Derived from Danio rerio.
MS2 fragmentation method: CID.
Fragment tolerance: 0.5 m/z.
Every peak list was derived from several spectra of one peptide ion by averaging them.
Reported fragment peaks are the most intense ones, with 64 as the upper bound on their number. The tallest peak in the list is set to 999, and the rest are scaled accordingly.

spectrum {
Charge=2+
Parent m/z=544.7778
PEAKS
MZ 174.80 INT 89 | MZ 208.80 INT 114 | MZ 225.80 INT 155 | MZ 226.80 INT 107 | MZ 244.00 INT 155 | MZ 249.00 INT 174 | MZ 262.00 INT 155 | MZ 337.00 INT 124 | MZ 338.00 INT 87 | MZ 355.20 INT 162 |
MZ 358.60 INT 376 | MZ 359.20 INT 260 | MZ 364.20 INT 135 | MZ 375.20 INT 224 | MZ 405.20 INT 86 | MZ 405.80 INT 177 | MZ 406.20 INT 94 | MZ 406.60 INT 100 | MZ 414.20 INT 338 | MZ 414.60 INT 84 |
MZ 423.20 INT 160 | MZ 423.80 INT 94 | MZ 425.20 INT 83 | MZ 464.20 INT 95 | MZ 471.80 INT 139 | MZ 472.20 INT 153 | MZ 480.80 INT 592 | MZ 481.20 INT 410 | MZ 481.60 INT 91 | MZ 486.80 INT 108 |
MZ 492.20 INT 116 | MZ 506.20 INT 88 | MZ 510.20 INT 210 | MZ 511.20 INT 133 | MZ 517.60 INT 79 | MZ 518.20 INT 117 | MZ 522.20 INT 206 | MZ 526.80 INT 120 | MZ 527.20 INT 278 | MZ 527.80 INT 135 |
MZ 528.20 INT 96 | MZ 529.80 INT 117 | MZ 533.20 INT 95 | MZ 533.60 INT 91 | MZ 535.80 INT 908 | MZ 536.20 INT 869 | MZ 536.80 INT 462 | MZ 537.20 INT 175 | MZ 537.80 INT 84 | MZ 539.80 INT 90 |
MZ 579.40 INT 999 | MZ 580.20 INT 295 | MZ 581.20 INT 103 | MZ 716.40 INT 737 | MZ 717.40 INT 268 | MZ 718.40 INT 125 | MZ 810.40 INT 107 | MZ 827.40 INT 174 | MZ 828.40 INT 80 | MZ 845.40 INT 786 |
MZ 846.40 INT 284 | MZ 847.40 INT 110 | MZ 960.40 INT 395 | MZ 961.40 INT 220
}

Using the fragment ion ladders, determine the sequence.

From precursor m/z 544.7778 and charge 2+, the neutral mass comes to 1087.541 Da.

Starting from water plus a proton (19.018), the y series reads from the C-terminus:
y? 375.20: +356.18 = residues left unassigned
y? 522.20: +147.00 = F
y? 579.40: +57.20 = G
y? 716.40: +137.00 = H
y? 845.40: +129.00 = E
y? 960.40: +115.00 = D
The gap from the last y ion to the whole peptide (MH+) is 128.15, which corresponds to K/Q

b ions, from the N-terminus, starting at a proton (1.007):
b? 510.20: +509.19 = residues left unassigned
b? 827.40: +317.20 = a gap that could be M + W
Step from the last b ion to MH+ less water: 243.14 = a gap that could be D + K/Q, or E + N, or G + W, or R + S

Given the precursor mass, the b ion at 827.40 and the y ion at 375.20 break bonds that are 113.04 apart: L/I

These steps get as far as (K/Q)DEHGFL[243.14 Da], leaving the gaps open. Read L as L or I.

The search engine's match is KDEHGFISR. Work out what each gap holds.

243.14: SR, 243.133 by calculation
Calculated mass 1087.541 Da; observed 1087.541 Da.

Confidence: 99%
Matched peaks:
| m/z | ion |
|---|---|
| 375.20 | y3 |
| 522.20 | y4 |
| 579.40 | y5 |
| 716.40 | y6 |
| 358.60 | y6 2+ |
| 845.40 | y7 |
| 423.20 | y7 2+ |
| 960.40 | y8 |
| 480.80 | y8 2+ |
| 510.20 | b4 |
| 827.40 | b7 |
| 355.20 | b3-H2O |
| 492.20 | b4-H2O |
| 810.40 | b7-NH3 |
| 262.00 | y2 or y4 2+ |
| 414.20 | b7 2+ or y7-H2O 2+ |
| 535.80 | parent-H2O 2+ |
| 717.40 | y6 isotope |
| 846.40 | y7 isotope |
| 961.40 | y8 isotope |